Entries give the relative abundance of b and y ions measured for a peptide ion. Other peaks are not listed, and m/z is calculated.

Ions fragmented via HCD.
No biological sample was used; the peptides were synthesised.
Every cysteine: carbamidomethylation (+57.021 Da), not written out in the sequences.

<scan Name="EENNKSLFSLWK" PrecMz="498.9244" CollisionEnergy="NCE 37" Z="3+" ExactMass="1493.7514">
<mzs>147.11 223.64 259.09 333.19 340.69 373.14 446.28 487.18 504.80 533.31 561.82 615.27 618.84 680.38 702.31 793.46 815.39 880.49 1008.59</mzs>
<intensities>0.31 0.01 0.03 1.00 0.03 0.01 0.21 0.01 0.01 0.63 0.01 0.01 0.01 0.38 0.04 0.07 0.01 0.10 0.03</intensities>
<assignment>"y1" "y3++" "b2" "y2" "y5++" "b3" "y3" "b4" "y8++" "y4" "y9++" "b5" "y10++" "y5" "b6" "y6" "b7" "y7" "y8"</assignment>
</scan>

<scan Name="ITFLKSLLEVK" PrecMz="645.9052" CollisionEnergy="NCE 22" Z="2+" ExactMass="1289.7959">
<mzs>147.11 215.14 246.18 362.21 375.22 475.29 488.31 538.84 589.36 688.42 816.52 916.59 929.60 1045.63 1076.67 1144.70</mzs>
<intensities>0.29 0.21 0.72 0.08 0.07 0.24 0.06 0.99 0.63 0.47 0.37 0.07 0.22 1.00 0.34 0.31</intensities>
<assignment>"y1" "b2" "y2" "b3" "y3" "b4" "y4" "y9++" "y10++" "y6" "y7" "b8" "y8" "b9" "y9" "b10"</assignment>
</scan>

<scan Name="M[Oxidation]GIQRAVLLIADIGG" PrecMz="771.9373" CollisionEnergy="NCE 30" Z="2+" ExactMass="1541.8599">
<mzs>205.06 246.14 318.15 361.17 386.71 432.21 443.25 499.79 545.29 556.34 591.85 602.31 649.37 673.35 772.41 885.50 998.58 1111.67 1182.70 1297.73</mzs>
<intensities>0.04 0.15 0.04 0.03 0.15 0.05 0.82 1.00 0.04 0.33 0.04 0.04 0.15 0.05 0.47 0.56 0.78 0.23 0.11 0.36</intensities>
<assignment>"b2" "y3" "b3" "y4" "b7++" "y5" "b8++" "b9++" "y6" "b10++" "b11++" "b5" "b12++" "b6" "b7" "b8" "b9" "b10" "b11" "b12"</assignment>
</scan>

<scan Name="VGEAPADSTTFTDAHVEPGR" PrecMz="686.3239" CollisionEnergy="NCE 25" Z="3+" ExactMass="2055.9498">
<mzs>157.10 286.14 329.19 357.18 383.20 458.24 491.24 557.30 564.78 615.30 665.82 694.36 709.34 765.40 766.85 802.37 850.90 880.43 886.42 941.93 950.94 979.45 981.47 1128.54 1229.59 1330.64</mzs>
<intensities>0.04 0.10 0.06 0.15 0.02 0.03 0.01 0.02 0.01 0.02 0.02 0.01 0.06 0.02 0.08 0.07 1.00 0.01 0.14 0.01 0.02 0.09 0.02 0.02 0.02 0.01</intensities>
<assignment>"b2" "b3" "y3" "b4" "y7++" "y4" "y9++" "y5" "y10++" "y11++" "y12++" "y6" "y13++" "y7" "y14++" "y15++" "y16++" "y8" "y17++" "b19++" "y18++" "y19++" "y9" "y10" "y11" "y12"</assignment>
</scan>

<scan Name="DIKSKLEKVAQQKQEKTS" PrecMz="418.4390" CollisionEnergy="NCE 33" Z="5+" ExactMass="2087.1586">
<mzs>106.05 207.10 335.19 343.22 357.21 444.25 464.24 488.76 524.28 573.81 577.99 585.33 592.29 620.69 637.86 702.38 720.39 758.92 814.47 848.45</mzs>
<intensities>1.00 0.81 0.41 0.14 0.26 0.28 0.42 0.18 0.82 0.52 0.38 0.20 0.28 0.31 0.27 0.27 0.31 0.20 0.20 0.22</intensities>
<assignment>"y1" "y2" "y3" "b6++" "b3" "b4" "y4" "y8++" "y9++" "y10++" "y15+++" "b15+++" "y5" "y16+++" "y11++" "y12++" "y6" "y13++" "b7" "y7"</assignment>
</scan>

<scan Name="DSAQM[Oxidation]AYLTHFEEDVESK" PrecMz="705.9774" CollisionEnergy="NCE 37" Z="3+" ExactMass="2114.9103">
<mzs>147.11 203.07 234.14 274.10 363.19 402.16 462.26 549.20 560.25 577.28 610.78 667.32 706.33 748.85 784.37 835.37 857.89 982.44 1119.50 1134.49 1220.54 1333.63 1496.69 1567.73</mzs>
<intensities>0.30 0.36 1.00 0.11 0.23 0.08 0.27 0.03 0.28 0.12 0.13 0.10 0.23 0.08 0.11 0.22 0.03 0.43 0.21 0.02 0.17 0.08 0.03 0.02</intensities>
<assignment>"y1" "b2" "y2" "b3" "y3" "b4" "y4" "b5" "y9++" "y5" "y10++" "y11++" "y6" "y12++" "y13++" "y7" "y14++" "y8" "y9" "b10" "y10" "y11" "y12" "y13"</assignment>
</scan>

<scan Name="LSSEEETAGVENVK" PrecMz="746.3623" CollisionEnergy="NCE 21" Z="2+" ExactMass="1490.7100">
<mzs>147.11 201.12 246.18 288.16 360.22 417.20 489.27 538.27 546.24 588.34 602.79 645.36 646.30 675.28 689.82 716.39 776.33 817.44 847.37 904.39 946.48 1003.46 1075.53 1132.50 1204.57 1291.60 1345.61 1378.63</mzs>
<intensities>0.19 0.28 0.09 0.04 0.25 0.16 0.58 0.03 0.23 0.19 0.03 1.00 0.41 0.26 0.18 0.52 0.20 0.66 0.29 0.06 0.58 0.21 0.41 0.10 0.12 0.24 0.11 0.08</intensities>
<assignment>"y1" "b2" "y2" "b3" "y3" "b4" "y4" "y10++" "b5" "y5" "y11++" "y6" "y12++" "b6" "y13++" "y7" "b7" "y8" "b8" "b9" "y9" "b10" "y10" "b11" "y11" "y12" "b13" "y13"</assignment>
</scan>